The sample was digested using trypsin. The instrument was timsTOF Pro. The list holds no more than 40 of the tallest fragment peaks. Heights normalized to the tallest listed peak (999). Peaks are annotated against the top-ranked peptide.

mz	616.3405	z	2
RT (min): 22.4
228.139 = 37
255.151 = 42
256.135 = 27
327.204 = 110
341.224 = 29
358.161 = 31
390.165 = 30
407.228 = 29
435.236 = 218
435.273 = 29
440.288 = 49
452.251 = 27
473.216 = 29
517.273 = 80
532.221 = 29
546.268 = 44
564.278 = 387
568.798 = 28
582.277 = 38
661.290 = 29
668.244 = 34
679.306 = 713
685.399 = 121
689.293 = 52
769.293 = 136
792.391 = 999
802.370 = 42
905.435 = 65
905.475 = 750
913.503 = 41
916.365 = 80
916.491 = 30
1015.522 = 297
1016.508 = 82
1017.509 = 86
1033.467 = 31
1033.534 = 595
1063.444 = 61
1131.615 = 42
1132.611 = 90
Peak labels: {"b3": 327.204, "int. LDE": 358.161, "int. EYP": 390.165, "y3": 435.236, "b4": 440.288, "y8(2+)": 517.273, "y4-H2O": 546.268, "y4": 564.278, "y5-H2O": 661.290, "y5": 679.306, "y6": 792.391, "y7": 905.475, "y8-H2O": 1015.522, "y8-NH3": 1016.508, "y8-NH3 13C": 1017.509, "y8": 1033.534, "y9": 1132.611}
Candidate peptides:
1) VVQLLDEYPR (prob. 99%)
Formula: C56H90N14O17
Precursor error: +4.6 ppm
Intensity explained: 81%
Backbone bonds with an ion: 7 of 9
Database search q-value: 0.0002
Order taken from the database: Y8-R10